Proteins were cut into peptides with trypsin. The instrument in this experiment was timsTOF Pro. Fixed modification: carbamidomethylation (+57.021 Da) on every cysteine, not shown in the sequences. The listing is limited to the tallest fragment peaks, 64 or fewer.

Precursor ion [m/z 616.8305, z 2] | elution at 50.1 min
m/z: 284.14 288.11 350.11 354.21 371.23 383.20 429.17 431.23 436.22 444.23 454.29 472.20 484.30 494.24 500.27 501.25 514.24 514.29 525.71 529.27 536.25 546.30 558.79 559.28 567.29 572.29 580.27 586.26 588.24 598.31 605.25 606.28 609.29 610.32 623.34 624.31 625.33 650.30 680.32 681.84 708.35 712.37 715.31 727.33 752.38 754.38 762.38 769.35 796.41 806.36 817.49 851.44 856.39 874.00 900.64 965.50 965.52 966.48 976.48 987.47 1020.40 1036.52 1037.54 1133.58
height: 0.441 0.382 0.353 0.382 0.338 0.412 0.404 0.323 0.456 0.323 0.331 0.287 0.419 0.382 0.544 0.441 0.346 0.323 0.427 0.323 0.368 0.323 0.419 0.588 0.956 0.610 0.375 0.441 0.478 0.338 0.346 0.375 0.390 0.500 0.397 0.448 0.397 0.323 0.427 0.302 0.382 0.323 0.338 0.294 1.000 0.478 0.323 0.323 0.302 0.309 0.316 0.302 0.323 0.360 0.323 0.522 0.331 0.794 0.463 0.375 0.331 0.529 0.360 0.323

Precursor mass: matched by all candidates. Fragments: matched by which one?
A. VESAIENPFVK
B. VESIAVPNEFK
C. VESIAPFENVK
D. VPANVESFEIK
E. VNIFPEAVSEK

D = VPANVESFEIK. Matches among the b and y ions: 4 for A, 3 for B, 4 for C, 8 for D and 2 for E.

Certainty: confident, 99%
Explained peaks:
y5 623.34
y6 752.38
y7 851.44
y8 965.50
y9 1036.52
y10 1133.58
y10++ 567.29
b6 610.32
y3-H2O 371.23
y10-NH3++ 558.79
b7-NH3 680.32